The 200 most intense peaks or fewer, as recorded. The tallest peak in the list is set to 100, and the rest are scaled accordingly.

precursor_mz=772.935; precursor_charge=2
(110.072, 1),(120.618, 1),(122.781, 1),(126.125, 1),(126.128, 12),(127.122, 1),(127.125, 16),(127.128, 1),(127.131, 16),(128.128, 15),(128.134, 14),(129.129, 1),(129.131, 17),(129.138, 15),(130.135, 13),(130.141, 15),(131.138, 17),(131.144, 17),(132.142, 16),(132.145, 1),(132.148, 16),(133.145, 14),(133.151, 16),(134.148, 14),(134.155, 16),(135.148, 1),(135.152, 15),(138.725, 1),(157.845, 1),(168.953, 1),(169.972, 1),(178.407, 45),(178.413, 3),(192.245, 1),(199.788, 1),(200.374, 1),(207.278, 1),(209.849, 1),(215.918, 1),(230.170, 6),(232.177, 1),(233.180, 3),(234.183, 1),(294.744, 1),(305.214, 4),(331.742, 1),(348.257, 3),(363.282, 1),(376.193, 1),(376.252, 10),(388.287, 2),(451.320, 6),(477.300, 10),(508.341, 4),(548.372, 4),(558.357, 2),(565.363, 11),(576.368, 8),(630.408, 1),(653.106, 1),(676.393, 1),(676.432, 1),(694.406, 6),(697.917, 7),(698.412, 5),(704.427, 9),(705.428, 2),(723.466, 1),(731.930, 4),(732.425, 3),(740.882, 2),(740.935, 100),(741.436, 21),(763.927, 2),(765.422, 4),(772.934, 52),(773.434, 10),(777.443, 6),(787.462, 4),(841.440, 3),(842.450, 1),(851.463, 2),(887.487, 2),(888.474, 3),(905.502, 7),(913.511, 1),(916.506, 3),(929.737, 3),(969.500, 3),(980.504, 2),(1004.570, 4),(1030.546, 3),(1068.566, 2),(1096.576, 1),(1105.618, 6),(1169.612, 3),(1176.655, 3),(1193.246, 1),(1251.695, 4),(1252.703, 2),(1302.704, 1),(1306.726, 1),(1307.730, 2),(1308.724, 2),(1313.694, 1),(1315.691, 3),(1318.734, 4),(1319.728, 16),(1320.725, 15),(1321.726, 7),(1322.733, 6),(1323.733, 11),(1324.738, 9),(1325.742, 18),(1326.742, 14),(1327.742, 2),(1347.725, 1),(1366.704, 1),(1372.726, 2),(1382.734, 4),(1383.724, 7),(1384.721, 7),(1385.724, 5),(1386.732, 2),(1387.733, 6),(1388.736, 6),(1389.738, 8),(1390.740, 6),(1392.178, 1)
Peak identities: 451.32 -> y1; 508.34 -> y2; 565.36 -> y3; 694.41 -> y4; 841.44 -> y5; 969.50 -> y6; 1068.57 -> y7; 1169.61 -> y8; 376.25 -> b1; 477.30 -> b2; 576.37 -> b3; 704.43 -> b4; 851.46 -> b5; 980.50 -> b6; 676.39 -> y4-18; 777.44 -> y5-64; 905.50 -> y6-64; 1004.57 -> y7-64; 1105.62 -> y8-64; 558.36 -> b3-18; 787.46 -> b5-64; 916.51 -> b6-64; 1030.55 -> b8-64; 348.26 -> a1; 548.37 -> a3; 676.43 -> a4; 740.94 -> parent-64(2+); 763.93 -> parent-18(2+); 772.93 -> parent(2+); 305.21 -> intact tag; 126.13 -> reporter; 126.13 -> reporter; 127.12 -> reporter; 127.13 -> reporter; 127.13 -> reporter; 127.13 -> reporter; 128.13 -> reporter; 128.13 -> reporter; 129.13 -> reporter; 129.13 -> reporter; 129.14 -> reporter; 130.14 -> reporter; 130.14 -> reporter; 131.14 -> reporter; 131.14 -> reporter; 132.14 -> reporter; 132.15 -> reporter; 132.15 -> reporter; 133.15 -> reporter; 133.15 -> reporter; 134.15 -> reporter; 134.16 -> reporter; 135.15 -> reporter; 135.15 -> reporter; 705.43 -> b4 iso1; 741.44 -> parent-64(2+) iso1; 773.43 -> parent(2+) iso1; 842.45 -> y5 iso1
Shortlist:
1) [+304.2071]-ATVQM[+15.9949]EGGK[+304.2071] | 0.99
Theoretical neutral mass: 1543.8525 Da; Backbone bonds with an ion: 8 of 8; Protein match: Gastrotropin (FABP6, P51161); Location: 82-90; Taxon: Homo sapiens; Residues whose order the peaks leave open: none

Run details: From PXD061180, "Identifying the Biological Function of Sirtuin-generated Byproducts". Sampled organism(s): Homo sapiens. Sample conditions: strain: HCT116; material: cell lysate; extract: soluble fraction after 48-58 °C heat gradient; multiplexed treatments: water control, O-acetyl-ADP-ribose, ADP-ribose, nicotinamide, NAD, AMP (1 mM each). The protein sample was treated with trypsin for digestion. Instrument and fragmentation method: Orbitrap Fusion Lumos, HCD.